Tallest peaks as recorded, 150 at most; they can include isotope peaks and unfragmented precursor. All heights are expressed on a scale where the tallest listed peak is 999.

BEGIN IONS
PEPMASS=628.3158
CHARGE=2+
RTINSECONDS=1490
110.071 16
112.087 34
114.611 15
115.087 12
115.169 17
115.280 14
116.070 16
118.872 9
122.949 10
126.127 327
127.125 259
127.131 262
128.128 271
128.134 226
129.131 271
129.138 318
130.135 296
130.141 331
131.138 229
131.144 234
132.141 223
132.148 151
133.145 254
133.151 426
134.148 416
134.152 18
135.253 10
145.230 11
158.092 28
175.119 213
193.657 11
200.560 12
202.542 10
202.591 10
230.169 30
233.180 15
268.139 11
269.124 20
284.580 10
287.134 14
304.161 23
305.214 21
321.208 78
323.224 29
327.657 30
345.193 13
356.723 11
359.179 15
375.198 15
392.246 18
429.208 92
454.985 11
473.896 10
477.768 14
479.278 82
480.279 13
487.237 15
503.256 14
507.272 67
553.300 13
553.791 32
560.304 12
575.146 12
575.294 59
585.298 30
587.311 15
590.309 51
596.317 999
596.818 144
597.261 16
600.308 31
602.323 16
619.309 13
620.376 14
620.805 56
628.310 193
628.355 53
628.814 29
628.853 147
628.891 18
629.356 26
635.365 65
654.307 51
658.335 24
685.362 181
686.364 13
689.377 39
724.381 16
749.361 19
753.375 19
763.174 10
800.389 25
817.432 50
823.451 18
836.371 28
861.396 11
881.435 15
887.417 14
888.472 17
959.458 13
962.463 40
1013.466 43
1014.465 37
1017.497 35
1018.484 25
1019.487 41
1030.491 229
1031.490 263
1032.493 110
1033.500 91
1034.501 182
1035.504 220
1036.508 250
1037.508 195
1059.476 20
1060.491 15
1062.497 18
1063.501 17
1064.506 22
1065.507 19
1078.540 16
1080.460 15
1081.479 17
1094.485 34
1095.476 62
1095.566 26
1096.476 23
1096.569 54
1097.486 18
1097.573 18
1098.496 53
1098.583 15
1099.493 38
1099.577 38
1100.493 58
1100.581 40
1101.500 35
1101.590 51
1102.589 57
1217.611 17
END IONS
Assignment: (tmtpro)-SDM(ox)VQAER, probability 0.90
Chemical formula: C44[13C]7H87N13[15N]2O19S; Calculated mass: 1254.6199 Da; Error: -2.3 ppm; Share of listed intensity explained: 62%; From protein: Complement C3 (C3, P01024); Species: Homo sapiens; Peptide ends: one end was not made by the enzyme; Stretches of unproven order: none
Assignments: 112.087 [imm R-17] | 126.127 [reporter] | 127.125 [reporter] | 127.131 [reporter] | 128.128 [reporter] | 128.134 [reporter] | 129.131 [reporter] | 129.138 [reporter] | 130.135 [reporter] | 130.141 [reporter] | 131.138 [reporter] | 131.144 [reporter] | 132.141 [reporter] | 132.148 [reporter] | 133.145 [reporter] | 133.151 [reporter] | 134.148 [reporter] | 134.152 [reporter] | 158.092 [y1-17] | 175.119 [y1] | 287.134 [y2-17] | 304.161 [y2] | 305.214 [whole tag] | 375.198 [y3] | 392.246 [b1] | 479.278 [a2] | 480.279 [a2 M+1] | 503.256 [y4] | 507.272 [b2] | 585.298 [y5-17] | 590.309 [b3-64] | 596.317 [prec-64^2] | 596.818 [prec-64^2 M+1] | 602.323 [y5] | 619.309 [prec-18^2] | 654.307 [b3] | 685.362 [y6-64] | 686.364 [y6-64 M+1] | 689.377 [b4-64] | 749.361 [y6] | 753.375 [b4] | 800.389 [y7-64] | 817.432 [b5-64] | 881.435 [b5] | 888.472 [b6-64]

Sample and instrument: The sample was taken from Homo sapiens. Proteins were proteolysed with trypsin. Instrument and fragmentation method: Orbitrap Exploris 480, HCD.